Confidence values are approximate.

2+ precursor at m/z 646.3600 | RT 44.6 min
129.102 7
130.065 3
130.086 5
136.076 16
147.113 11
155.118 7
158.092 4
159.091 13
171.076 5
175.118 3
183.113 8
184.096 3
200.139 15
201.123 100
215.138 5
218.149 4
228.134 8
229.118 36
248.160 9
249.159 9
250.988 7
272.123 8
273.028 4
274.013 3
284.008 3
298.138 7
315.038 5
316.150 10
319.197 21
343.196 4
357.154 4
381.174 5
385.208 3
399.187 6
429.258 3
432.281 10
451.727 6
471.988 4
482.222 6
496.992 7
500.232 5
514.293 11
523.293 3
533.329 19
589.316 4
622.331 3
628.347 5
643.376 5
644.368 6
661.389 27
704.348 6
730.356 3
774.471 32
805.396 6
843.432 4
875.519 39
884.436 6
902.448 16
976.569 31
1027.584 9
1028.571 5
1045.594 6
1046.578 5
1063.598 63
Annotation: 147.113 -> y(1) +K | 248.160 -> y(2) +T | 319.197 -> y(3) +A | 432.281 -> y(4) +I | 533.329 -> y(5) +T | 661.389 -> y(6) +Q | 774.471 -> y(7) +L | 875.519 -> y(8) +T | 976.569 -> y(9) +T | 1063.598 -> y(10) +S | 229.118 -> b(2) +N[+0.9840]L | 316.150 -> b(3) +S | 129.102 -> y(1)-H2O | 130.086 -> y(1)-NH3 | 643.376 -> y(6)-H2O | 429.258 -> y(8)-H2O++ | 1045.594 -> y(10)-H2O | 1046.578 -> y(10)-NH3 | 523.293 -> y(10)-H2O++ | 298.138 -> b(3)-H2O | 399.187 -> b(4)-H2O | 500.232 -> b(5)-H2O | 201.123 -> a(2) | 215.138 -> internal TL | 343.196 -> internal TLQ
Peptide call: N[+0.9840]LSTTLQTIATK
Estimated probability: 99%
PTMs: deamidation on N1 | Elemental formula: C55H98N14O21 | Calculated monoisotopic mass: 1290.7031 Da | Error: +1.8 ppm | Share of listed intensity explained: 65% | Bonds covered: 10 of 11 | Protein: C-type lectin domain family 12 member A (CLEC12A, Q5QGZ9) | Species: Homo sapiens | Neutral mass: 1290.705 Da | Order taken from the database: N1-L2

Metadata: Biological source: Homo sapiens. The protein sample was treated with trypsin for digestion. The method of fragmentation was HCD.